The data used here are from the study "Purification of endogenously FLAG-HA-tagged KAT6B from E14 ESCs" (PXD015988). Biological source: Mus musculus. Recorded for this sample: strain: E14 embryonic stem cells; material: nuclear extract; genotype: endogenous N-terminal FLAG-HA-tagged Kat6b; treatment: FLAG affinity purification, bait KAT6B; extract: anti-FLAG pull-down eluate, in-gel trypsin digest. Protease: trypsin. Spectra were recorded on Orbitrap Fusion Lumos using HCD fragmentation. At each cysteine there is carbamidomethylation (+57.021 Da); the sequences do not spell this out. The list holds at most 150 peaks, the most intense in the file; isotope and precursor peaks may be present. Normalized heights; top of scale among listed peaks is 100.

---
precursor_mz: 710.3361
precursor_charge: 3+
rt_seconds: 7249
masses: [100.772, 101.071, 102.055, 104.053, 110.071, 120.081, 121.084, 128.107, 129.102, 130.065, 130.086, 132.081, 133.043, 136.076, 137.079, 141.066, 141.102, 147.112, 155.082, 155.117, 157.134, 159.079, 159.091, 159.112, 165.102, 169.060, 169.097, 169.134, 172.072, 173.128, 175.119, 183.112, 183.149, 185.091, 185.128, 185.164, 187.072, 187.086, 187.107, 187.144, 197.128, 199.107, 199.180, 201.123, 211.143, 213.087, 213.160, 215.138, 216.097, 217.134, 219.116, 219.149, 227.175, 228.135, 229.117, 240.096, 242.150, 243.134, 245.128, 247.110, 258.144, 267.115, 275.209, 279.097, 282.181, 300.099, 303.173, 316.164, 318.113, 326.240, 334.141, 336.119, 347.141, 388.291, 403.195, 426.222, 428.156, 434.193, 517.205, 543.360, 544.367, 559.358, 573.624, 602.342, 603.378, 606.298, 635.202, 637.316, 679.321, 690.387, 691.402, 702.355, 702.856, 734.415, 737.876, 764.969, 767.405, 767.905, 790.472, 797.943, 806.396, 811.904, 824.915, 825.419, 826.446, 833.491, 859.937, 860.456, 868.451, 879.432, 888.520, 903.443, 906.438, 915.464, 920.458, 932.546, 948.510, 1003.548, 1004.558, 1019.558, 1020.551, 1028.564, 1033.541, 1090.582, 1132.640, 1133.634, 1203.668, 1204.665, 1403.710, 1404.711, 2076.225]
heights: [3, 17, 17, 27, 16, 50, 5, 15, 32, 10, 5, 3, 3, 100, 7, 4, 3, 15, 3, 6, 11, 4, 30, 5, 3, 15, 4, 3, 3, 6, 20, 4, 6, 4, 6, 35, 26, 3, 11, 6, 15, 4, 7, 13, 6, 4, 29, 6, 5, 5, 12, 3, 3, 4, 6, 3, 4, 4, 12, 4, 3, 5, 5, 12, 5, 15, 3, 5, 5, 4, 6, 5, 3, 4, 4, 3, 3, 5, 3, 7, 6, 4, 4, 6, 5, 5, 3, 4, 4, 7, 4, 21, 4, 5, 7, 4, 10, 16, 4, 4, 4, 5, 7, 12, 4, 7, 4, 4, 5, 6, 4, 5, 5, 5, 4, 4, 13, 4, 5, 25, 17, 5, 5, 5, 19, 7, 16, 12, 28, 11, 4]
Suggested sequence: EGMYDGSWALADVMSQLKK, firm
Modified residues: none
Molecular formula: C93H145N23O30S2
Monoisotopic mass: 2127.9969 Da
Mass error: -4.9 ppm
Protein: Probable ATP-dependent RNA helicase DDX27 (Ddx27, Q921N6)
Residues: 61-79
Measured neutral mass: 2127.986 Da
Residues the ladder does not order: E1-G2, G6-W8, S15-Q16
Explained peaks: 101.071 = immonium Q, 102.055 = a1, 104.053 = immonium M, 129.102 = y1-H2O, 130.086 = y1-NH3, 136.076 = immonium Y, 137.079 = immonium Y isotope, 147.112 = y1, 159.079 = a2, 159.091 = immonium W, 169.060 = b2-H2O, 187.072 = b2, 275.209 = y2, 300.099 = b3-H2O, 318.113 = b3, 336.119 = YDG internal, 388.291 = y3, 602.342 = y11++, 603.378 = y5, 635.202 = b6-H2O, 734.415 = y6, 767.405 = y14++, 767.905 = y14++ isotope, 824.915 = y15++, 825.419 = y15++ isotope, 833.491 = y7, 906.438 = y16++, 948.510 = y8, 1019.558 = y9, 1132.640 = y10, 1133.634 = y10 isotope, 1203.668 = y11, 1204.665 = y11 isotope